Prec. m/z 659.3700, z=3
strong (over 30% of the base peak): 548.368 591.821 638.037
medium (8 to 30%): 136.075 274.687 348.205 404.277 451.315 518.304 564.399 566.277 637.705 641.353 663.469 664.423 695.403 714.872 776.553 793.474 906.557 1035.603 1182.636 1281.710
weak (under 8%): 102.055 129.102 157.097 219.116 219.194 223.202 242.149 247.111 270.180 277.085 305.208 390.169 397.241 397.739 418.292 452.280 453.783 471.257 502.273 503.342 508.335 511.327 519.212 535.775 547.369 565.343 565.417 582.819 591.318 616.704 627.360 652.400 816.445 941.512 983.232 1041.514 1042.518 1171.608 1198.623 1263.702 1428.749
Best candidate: (+304.21)-FLVELEM(+15.99)VM(+15.99)PK(+304.21) [99%]
Precursor error: -5.2 ppm
Explained intensity: 59%
Cleavages seen: 9 of 10
Protein match: Cation efflux protein cytoplasmic domain-containing protein (PTTT1_LOCUS19654, A0A8J9X465)
Residues: 379-389
Taxon: Phaeodactylum tricornutum
Neutral mass: 1975.088 Da
Stretches of unproven order: L2-V3
Fragment annotation: 451.315 (y(1)) | 548.368 (y(2)) | 274.687 (y(2)^2) | 695.403 (y(3)) | 348.205 (y(3)^2) | 397.739 (y(4)^2) | 941.512 (y(5)) | 471.257 (y(5)^2) | 535.775 (y(6)^2) | 452.280 (b(1)) | 664.423 (b(3)) | 793.474 (b(4)) | 906.557 (b(5)) | 1035.603 (b(6)) | 1182.636 (b(7)) | 1281.710 (b(8)) | 1428.749 (b(9)) | 1263.702 (b(8)-18) | 638.037 (precursor-64^3) | 219.116 (int M(+15.99)V-28) | 247.111 (int M(+15.99)V) | 277.085 (int EM(+15.99)) | 390.169 (int LEM(+15.99)) | 519.212 (int ELEM(+15.99)) | 102.055 (imm E)

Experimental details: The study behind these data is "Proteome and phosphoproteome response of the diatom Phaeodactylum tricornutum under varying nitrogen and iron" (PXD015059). This sample is of Phaeodactylum tricornutum origin. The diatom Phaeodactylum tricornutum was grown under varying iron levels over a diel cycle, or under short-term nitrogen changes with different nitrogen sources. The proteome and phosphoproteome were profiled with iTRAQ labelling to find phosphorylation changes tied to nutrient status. Experimental condition: material: cells. Proteolytic enzyme: trypsin. Note that the instrument was LTQ Orbitrap Velos.